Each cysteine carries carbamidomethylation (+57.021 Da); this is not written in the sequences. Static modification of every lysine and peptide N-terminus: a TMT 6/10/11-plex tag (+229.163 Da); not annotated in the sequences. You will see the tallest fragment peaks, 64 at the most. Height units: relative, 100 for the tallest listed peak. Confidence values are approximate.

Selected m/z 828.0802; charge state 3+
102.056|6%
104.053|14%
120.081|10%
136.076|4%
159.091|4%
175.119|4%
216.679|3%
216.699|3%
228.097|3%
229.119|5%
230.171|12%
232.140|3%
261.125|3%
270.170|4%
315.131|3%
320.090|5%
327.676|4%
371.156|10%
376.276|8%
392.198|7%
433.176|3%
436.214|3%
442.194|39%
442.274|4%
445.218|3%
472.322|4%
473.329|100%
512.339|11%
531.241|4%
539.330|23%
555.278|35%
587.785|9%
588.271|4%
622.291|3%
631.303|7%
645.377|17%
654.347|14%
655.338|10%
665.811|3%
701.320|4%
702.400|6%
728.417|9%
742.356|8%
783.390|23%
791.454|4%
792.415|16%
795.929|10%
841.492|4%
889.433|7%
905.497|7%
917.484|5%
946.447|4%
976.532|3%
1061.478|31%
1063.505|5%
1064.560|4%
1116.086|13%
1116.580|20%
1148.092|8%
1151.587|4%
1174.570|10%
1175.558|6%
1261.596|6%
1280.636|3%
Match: YFDSFGDLSSASAIM[Oxidation]GN[Deamidated]PK [highly likely, 95%]
PTMs: oxidation on M15 and deamidation on N17; Molecular formula: C105[13C]8H170N22[15N]2O36S; Precursor error: +1.9 ppm; Share of listed intensity explained: 49%; Cleavages seen: 13 of 18; Precursor neutral mass: 2481.219 Da; Order not shown by the fragments: Y1-D3, S10-S12, G16-N17
Fragment assignments: 376.276 (y1+), 473.329 (y2+), 645.377 (y4+), 792.415 (y5+), 905.497 (y6+), 976.532 (y7+), 655.338 (b3+), 742.356 (b4+), 889.433 (b5+), 946.447 (b6+), 1061.478 (b7+), 1174.570 (b8+), 1261.596 (b9+), 728.417 (y5-CH4SO+), 1116.580 (y9-H2O+), 229.119 (int. DL), 261.125 (int. IM[Oxidation]), 320.090 (int. M[Oxidation]GN[Deamidated]), 433.176 (int. IM[Oxidation]GN[Deamidated]), 104.053 (M immonium), 120.081 (F immonium), 136.076 (Y immonium), 230.171 (whole tag)

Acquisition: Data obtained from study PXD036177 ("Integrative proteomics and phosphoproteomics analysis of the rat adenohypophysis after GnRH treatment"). Derived from Rattus norvegicus. Sample details: material: adenohypophysis; multiplexed conditions: negative control and GnRH (gonadorelin) treated. The digest was prepared with trypsin. Instrument: Q Exactive HF (fragmentation by HCD).